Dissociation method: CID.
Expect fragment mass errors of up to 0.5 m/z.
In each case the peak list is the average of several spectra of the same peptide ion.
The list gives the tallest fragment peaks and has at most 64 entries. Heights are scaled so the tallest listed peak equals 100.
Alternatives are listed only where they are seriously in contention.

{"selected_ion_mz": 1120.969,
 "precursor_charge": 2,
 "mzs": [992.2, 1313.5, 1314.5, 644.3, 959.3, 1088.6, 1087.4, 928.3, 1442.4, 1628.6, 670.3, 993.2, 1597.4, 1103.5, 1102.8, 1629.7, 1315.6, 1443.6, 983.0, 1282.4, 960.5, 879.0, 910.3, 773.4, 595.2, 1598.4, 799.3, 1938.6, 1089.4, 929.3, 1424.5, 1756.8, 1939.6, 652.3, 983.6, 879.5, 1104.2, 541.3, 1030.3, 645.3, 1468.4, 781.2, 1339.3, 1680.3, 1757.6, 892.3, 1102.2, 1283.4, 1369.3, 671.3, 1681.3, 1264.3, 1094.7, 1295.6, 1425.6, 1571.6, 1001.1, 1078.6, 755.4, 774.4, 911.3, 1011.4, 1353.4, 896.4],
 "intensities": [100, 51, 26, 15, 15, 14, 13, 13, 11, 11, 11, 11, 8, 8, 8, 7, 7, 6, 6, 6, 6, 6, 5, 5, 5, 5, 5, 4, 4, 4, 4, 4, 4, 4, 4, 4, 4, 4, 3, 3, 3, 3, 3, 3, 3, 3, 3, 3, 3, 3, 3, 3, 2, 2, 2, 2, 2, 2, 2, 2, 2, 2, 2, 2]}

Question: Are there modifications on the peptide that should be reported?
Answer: Nope.

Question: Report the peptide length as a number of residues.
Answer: The peptide has 22 residues.

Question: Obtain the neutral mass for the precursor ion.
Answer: Neutral mass = 2 × (m/z − 1.00728) = 2239.923 Da.

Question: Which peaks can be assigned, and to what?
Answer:
* 644.3 = y6
* 773.4 = y7
* 959.3 = y9
* 1030.3 = y10
* 1087.4 = y11
* 1313.5 = y13
* 1442.4 = y14
* 1571.6 = y15
* 1628.6 = y16
* 1756.8 = y18
* 992.2 = y20 2+
* 670.3 = b7
* 799.3 = b8
* 928.3 = b9
* 1282.4 = b13
* 1339.3 = b14
* 1468.4 = b15
* 1597.4 = b16
* 1938.6 = b19
* 1295.6 = y13-H2O
* 1424.5 = y14-H2O
* 595.2 = b6-H2O
* 652.3 = b7-H2O
* 781.2 = b8-H2O
* 910.3 = b9-H2O
* 645.3 = y6 13C
* 671.3 = b7 13C
* 774.4 = y7 13C
* 911.3 = b9-H2O 13C
* 929.3 = b9 13C
* 1283.4 = b13 13C
* 1314.5 = y13 13C
* 1443.6 = y14 13C
* 1598.4 = b16 13C
* 1629.7 = y16 13C
* 1939.6 = b19 13C

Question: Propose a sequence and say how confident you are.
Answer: EEPEGAGEEPEGAGEEPEDGVK
Confidence: 99%
Other contenders: none close